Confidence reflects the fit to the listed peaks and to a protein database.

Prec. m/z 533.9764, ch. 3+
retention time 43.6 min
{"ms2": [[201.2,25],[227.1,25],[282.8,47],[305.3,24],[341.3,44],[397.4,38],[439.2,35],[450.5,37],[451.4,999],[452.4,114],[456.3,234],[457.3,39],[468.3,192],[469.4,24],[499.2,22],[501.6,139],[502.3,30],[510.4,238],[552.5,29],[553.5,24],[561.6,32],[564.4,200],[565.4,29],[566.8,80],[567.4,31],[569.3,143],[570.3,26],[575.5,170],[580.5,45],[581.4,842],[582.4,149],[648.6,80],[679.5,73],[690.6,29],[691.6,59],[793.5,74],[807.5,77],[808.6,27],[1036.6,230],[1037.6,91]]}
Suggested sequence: (+304.21)-YLPENDLK(+304.21)
Assignment confidence: 0.99
PTMs: an iTRAQ 8-plex tag on the N-terminus and an iTRAQ 8-plex tag on K8 | Molecular formula: C59[13C]14H118N16[15N]2O21 | Precursor mass error: -3.5 ppm | Explained intensity: 77% | Backbone bonds with an ion: 6 of 7 | Source protein: Serine/threonine-protein phosphatase 6 catalytic subunit (Ppp6c, Q64620) | Protein positions: 18-25 | Residues the ladder does not order: P3-E4
Fragment ions: 451.4 = y1+, 564.4 = y2+, 282.8 = y2++, 679.5 = y3+, 793.5 = y4+, 397.4 = y4++, 510.4 = y6++, 468.3 = b1+, 581.4 = b2+, 807.5 = b4+, 1036.6 = b6+, 575.5 = b7++, 501.6 = y6-H2O++, 452.4 = y1+ isotope, 469.4 = b1+ isotope, 565.4 = y2+ isotope, 582.4 = b2+ isotope, 808.6 = b4+ isotope, 1037.6 = b6+ isotope

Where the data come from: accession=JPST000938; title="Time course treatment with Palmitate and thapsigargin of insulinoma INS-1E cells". Source organism: Rattus rattus. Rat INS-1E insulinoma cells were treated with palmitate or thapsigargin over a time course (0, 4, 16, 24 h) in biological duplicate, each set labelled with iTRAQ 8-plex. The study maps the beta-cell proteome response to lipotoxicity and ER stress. Conditions of this sample: material: INS-1E insulinoma cells; strain: INS-1E. The digesting enzyme was trypsin. Spectra from LTQ Orbitrap Velos, fragmentation method CID. Fragment m/z values are accurate only to about 0.5.